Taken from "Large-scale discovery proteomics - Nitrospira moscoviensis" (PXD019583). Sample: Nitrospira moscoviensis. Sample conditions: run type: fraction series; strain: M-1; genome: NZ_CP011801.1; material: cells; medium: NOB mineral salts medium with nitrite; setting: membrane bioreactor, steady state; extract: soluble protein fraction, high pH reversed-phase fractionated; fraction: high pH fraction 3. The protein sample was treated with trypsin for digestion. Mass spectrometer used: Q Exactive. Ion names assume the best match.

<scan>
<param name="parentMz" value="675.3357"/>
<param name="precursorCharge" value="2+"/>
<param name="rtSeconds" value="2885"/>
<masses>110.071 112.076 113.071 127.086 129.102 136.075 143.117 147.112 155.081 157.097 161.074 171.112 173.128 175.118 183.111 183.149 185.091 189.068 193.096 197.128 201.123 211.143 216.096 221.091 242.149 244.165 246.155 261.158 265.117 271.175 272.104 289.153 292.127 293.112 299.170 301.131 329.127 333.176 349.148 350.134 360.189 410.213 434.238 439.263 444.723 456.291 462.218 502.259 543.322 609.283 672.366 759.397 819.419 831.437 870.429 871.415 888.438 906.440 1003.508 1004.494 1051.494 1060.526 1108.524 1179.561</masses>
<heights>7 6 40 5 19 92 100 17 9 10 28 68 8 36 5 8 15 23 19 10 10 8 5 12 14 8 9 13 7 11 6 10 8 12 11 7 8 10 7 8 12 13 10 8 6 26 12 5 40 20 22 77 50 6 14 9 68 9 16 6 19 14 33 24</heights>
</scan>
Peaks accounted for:
Imm-Y 136.075
a2 143.117
int SP-CO 157.097
b2 171.112
y1 175.118
int PL-CO 183.149
int SP 185.091
int GY-CO 193.096
int PL 211.143
int GY 221.091
b3 242.149
y2 246.155
int YE-CO 265.117
a4 271.175
int AGY 292.127
int YE 293.112
b4 299.170
int GYE 350.134
y4-NH3 439.263
y8 2+ 444.723
y4 456.291
y5 543.322
y6 672.366
y7 759.397
y8-H2O 870.429
y8-NH3 871.415
y8 888.438
y9 1051.494
y10 1108.524
y11 1179.561
Candidate sequences:
1) GIAGYESESPLAR (firm, 99%)
Modified residues: none | Error: -4.0 ppm | Backbone bonds with an ion: 10 of 12 | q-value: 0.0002 | Order not shown by the fragments: G1-I2, P10-L11